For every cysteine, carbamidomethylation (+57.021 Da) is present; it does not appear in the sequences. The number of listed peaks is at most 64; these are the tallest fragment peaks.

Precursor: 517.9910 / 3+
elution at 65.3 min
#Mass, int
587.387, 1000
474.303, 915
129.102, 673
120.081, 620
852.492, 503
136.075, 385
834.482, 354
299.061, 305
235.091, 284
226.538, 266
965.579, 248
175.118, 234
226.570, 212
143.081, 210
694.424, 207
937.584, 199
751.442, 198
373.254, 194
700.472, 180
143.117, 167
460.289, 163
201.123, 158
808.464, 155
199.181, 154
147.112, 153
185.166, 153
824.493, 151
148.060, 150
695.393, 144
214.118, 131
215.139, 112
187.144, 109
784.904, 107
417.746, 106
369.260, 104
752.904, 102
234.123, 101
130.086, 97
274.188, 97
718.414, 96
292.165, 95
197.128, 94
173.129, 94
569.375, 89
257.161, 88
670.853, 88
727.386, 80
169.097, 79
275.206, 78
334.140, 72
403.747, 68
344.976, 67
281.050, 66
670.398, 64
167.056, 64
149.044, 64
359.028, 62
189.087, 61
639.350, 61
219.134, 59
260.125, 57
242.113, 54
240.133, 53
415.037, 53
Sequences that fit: {"VLRPVEGTILTVVR": 0.99}
Theoretical neutral mass: 1550.9508 Da; Precursor error: +0.2 ppm; Explained intensity: 49%; Cleavages seen: 10 of 13; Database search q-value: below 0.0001; Protein: DAK2 domain fusion protein YloV (Ferpe_0055, H9U9M4); Organism: Fervidobacterium pennivorans; Observed mass: 1550.951 Da; Termini: one end was not made by the enzyme
Ion assignments: {"int TV-28": 173.129, "y1": 175.118, "a2": 185.166, "int TI-28": 187.144, "int PV": 197.128, "int TV": 201.123, "int TI": 215.139, "y2-17": 257.161, "y2": 274.188, "b3": 369.260, "y3": 373.254, "b8-18^2": 417.746, "y4": 474.303, "y5-18": 569.375, "y5": 587.387, "y12^2": 670.398, "b6": 694.424, "y6": 700.472, "b7": 751.442, "a8": 824.493, "b8-18": 834.482, "b8": 852.492, "a9": 937.584, "b9": 965.579}

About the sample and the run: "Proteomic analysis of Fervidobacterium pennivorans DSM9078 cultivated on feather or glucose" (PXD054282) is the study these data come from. Material from Fervidobacterium pennivorans DSM 9078 was analysed. Proteins were extracted by bead-beating, briefly run into SDS-PAGE as a single band, alkylated and digested with trypsin. Peptides were analysed on an Orbitrap Exploris 480 in data-dependent mode and quantified by spectral counting. Recorded for this sample: strain: DSM 9078; genome: CP003260. The proteins were cleaved with trypsin. Data acquired on Orbitrap Exploris 480.